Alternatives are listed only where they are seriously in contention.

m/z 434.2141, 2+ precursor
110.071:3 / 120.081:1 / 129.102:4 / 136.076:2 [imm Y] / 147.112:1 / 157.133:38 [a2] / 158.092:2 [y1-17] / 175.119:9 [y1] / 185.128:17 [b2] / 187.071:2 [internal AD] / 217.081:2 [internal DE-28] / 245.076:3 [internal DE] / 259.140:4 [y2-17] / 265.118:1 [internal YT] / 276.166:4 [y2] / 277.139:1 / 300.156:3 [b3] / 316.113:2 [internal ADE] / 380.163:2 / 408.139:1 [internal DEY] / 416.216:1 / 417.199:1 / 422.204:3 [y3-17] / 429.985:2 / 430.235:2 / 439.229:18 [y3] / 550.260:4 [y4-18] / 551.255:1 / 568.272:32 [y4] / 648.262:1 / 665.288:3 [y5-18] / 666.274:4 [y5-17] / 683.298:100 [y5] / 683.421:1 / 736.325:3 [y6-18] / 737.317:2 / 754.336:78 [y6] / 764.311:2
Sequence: LADEYTR
Confidence in the match: 99%
Also possible: none in contention
Mods: none
Mass error: +0.3 ppm
Explained intensity: 93%
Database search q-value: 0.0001
Precursor neutral mass: 866.414 Da

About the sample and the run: Derived from Akkermansia muciniphila ATCC BAA-835. Cell pellets lysed by sonication in Tris buffer, proteins reduced, alkylated and trypsin digested; peptides analysed by nanoLC-MS/MS on an nLC1000 with an Orbitrap Exploris 480. Sample conditions: strain: MucT (ATCC BAA-835); material: cells; medium: basal medium; treatment: vehicle control; time: 21 h. The digesting enzyme was trypsin. Instrument = Orbitrap Exploris 480; fragmentation = HCD.